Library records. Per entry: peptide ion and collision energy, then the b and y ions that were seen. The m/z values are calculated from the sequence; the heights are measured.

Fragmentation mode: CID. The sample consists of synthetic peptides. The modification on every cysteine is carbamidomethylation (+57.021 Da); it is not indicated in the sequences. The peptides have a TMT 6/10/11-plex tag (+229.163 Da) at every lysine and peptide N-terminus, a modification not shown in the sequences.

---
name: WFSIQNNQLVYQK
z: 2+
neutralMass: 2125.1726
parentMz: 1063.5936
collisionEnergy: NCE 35
MZ: [376.276,416.250,504.334,563.318,618.351,650.350,667.398,682.380,763.434,766.466,782.438,855.972,879.550,891.493,1005.536,1007.609,1119.578,1121.652,1235.695,1247.637,1360.721,1363.753,1459.790,1476.837,1563.869,1622.853,1710.938,1750.911]
RelativeIntensity: [34,32,24,38,1,52,100,4,30,45,2,1,29,42,34,20,18,19,50,30,41,54,56,14,30,19,27,13]
annotation: ["y_1","b_1","y_2","b_2","y_8^2","b_3","y_3","y_9^2","b_4","y_4","y_11^2","y_12^2","y_5","b_5","b_6","y_6","b_7","y_7","y_8","b_8","b_9","y_9","b_10","y_10","y_11","b_11","y_12","b_12"]

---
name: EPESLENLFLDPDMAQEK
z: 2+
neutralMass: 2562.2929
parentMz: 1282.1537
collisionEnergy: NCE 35
MZ: [376.276,505.318,585.308,633.377,672.340,704.414,785.424,835.455,914.467,1028.510,1047.534,1103.051,1141.594,1162.561,1288.662,1401.746,1422.714,1516.773,1535.798,1649.841,1728.853,1778.883,1978.999]
RelativeIntensity: [2,2,4,3,3,3,3,19,8,11,100,1,16,15,5,10,10,62,3,5,6,2,1]
annotation: ["y_1","y_2","b_3","y_3","b_4","y_4","b_5","y_5","b_6","b_7","y_7","y_17^2","b_8","y_8","b_9","b_10","y_10","b_11","y_11","y_12","b_13","y_13","y_15"]

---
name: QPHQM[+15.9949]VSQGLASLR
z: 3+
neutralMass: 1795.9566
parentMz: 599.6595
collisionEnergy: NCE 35
MZ: [175.119,288.203,296.674,358.229,360.703,375.235,416.238,434.221,446.272,455.282,465.772,483.755,527.271,539.290,559.356,591.300,592.340,616.378,619.811,671.848,676.353,711.872,720.399,744.436,755.388,811.930,831.468,930.537,1077.572]
RelativeIntensity: [9,3,15,38,94,15,3,76,26,6,3,68,29,12,38,44,68,71,26,6,32,21,35,53,15,18,100,44,12]
annotation: ["y_1","y_2","b_3^2","b_1","b_4^2","y_3","y_8^2","b_5^2","y_4","b_2","y_9^2","b_6^2","b_7^2","y_10^2","y_5","b_8^2","b_3","y_6","b_9^2","y_12^2","b_10^2","b_11^2","b_4","y_7","b_12^2","b_13^2","y_8","y_9","y_10"]

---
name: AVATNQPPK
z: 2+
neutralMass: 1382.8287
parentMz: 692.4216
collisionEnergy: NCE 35
MZ: [301.207,376.276,400.276,406.745,471.313,473.328,492.787,542.322,570.381,572.361,686.403,698.440,812.483,814.462,911.515,913.530,984.568,1008.568,1083.636]
RelativeIntensity: [14,42,22,3,23,35,3,3,100,18,19,1,12,87,6,19,28,3,13]
annotation: ["b_1","y_1","b_2","y_5^2","b_3","y_2","y_7^2","y_8^2","y_3","b_4","b_5","y_4","y_5","b_6","b_7","y_6","y_7","b_8","y_8"]

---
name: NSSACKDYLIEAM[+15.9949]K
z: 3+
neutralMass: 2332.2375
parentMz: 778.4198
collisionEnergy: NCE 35
MZ: [376.276,594.348,611.319,692.850,723.391,749.345,805.934,870.456,905.974,979.492,1112.622]
RelativeIntensity: [10,10,100,30,20,60,50,20,10,10,20]
annotation: ["y_1","y_3","b_7^2","b_8^2","y_4","b_5","b_10^2","b_11^2","b_12^2","b_13^2","y_7"]

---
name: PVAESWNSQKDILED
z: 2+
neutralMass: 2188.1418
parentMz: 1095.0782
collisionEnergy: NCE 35
MZ: [426.291,497.328,626.371,713.403,782.396,793.441,850.954,882.436,899.482,907.496,931.970,961.540,964.038,1013.525,1028.559,1176.631,1228.616,1290.674,1476.753,1563.785,1585.874,1692.828,1763.865]
RelativeIntensity: [5,7,13,7,8,7,100,2,5,35,3,6,43,9,58,4,3,4,3,6,1,3,3]
annotation: ["b_2","b_3","b_4","b_5","y_11^2","b_10^2","b_11^2","y_13^2","b_6","b_12^2","y_14^2","y_6","b_13^2","b_7","b_14^2","y_8","b_9","y_9","y_10","y_11","b_10","y_12","y_13"]

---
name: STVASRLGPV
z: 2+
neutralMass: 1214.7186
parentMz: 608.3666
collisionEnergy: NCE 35
MZ: [215.139,272.160,317.202,385.245,416.248,418.250,450.269,472.790,501.301,517.318,541.346,549.827,588.355,628.378,675.387,699.415,798.483,831.489,899.531,944.573,1001.594]
RelativeIntensity: [44,13,31,5,100,25,5,13,34,36,15,32,49,25,30,76,54,6,83,4,7]
annotation: ["y_2","y_3","b_1","y_4","b_6^2","b_2","y_9^2","b_7^2","b_8^2","b_3","y_5","b_9^2","b_4","y_6","b_5","y_7","y_8","b_6","y_9","b_7","b_8"]

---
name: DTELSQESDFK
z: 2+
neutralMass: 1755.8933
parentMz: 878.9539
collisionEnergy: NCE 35
MZ: [345.197,376.276,446.245,523.344,575.287,638.371,688.371,725.403,775.404,854.446,903.462,982.504,1032.505,1069.536,1119.537,1182.620,1234.564,1311.663,1381.632,1412.711]
RelativeIntensity: [14,11,6,100,35,7,25,26,15,14,10,8,24,31,6,21,84,5,7,15]
annotation: ["b_1","y_1","b_2","y_2","b_3","y_3","b_4","y_4","b_5","y_5","b_6","y_6","b_7","y_7","b_8","y_8","b_9","y_9","b_10","y_10"]

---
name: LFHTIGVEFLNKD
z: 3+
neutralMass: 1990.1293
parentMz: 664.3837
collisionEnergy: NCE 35
MZ: [314.194,343.254,364.718,421.260,433.253,449.771,490.323,491.303,497.774,499.305,547.308,563.827,575.819,605.346,627.382,632.361,637.361,693.903,718.430,728.429,750.924,751.414,824.948,841.513,865.498,898.535,929.553,994.541,997.603,1093.609,1126.646,1150.631]
RelativeIntensity: [2,2,9,9,3,26,8,20,1,28,4,100,3,60,13,11,94,48,27,5,13,20,2,6,24,3,5,14,3,2,2,7]
annotation: ["b_3^2","b_1","b_4^2","b_5^2","y_5^2","b_6^2","b_2","y_2","y_6^2","b_7^2","y_7^2","b_8^2","y_8^2","y_3","b_3","y_9^2","b_9^2","b_10^2","y_4","b_4","b_11^2","y_11^2","y_12^2","b_5","y_5","b_6","b_12^2","y_6","b_7","y_7","b_8","y_8"]

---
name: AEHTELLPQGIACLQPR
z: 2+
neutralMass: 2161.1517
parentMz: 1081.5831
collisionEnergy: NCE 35
MZ: [400.230,430.250,513.314,567.309,624.843,668.357,673.345,709.896,744.382,745.414,797.399,798.432,857.466,866.962,910.483,914.488,994.527,1023.567,1042.546,1139.599,1248.679,1252.683,1305.700,1365.767,1418.784,1489.821,1494.810,1595.857,1732.916,1762.936,1861.959,1890.995]
RelativeIntensity: [1,10,1,7,4,4,3,1,8,3,19,3,2,1,36,7,1,58,2,100,3,21,1,16,4,2,11,10,8,1,2,2]
annotation: ["y_3","b_2","y_4","b_3","b_9^2","b_4","y_5","b_11^2","y_6","b_12^2","b_5","y_14^2","y_7","y_15^2","b_6","y_8","b_16^2","b_7","y_9","y_10","b_9","y_11","b_10","y_12","b_11","b_12","y_13","y_14","y_15","b_14","y_16","b_15"]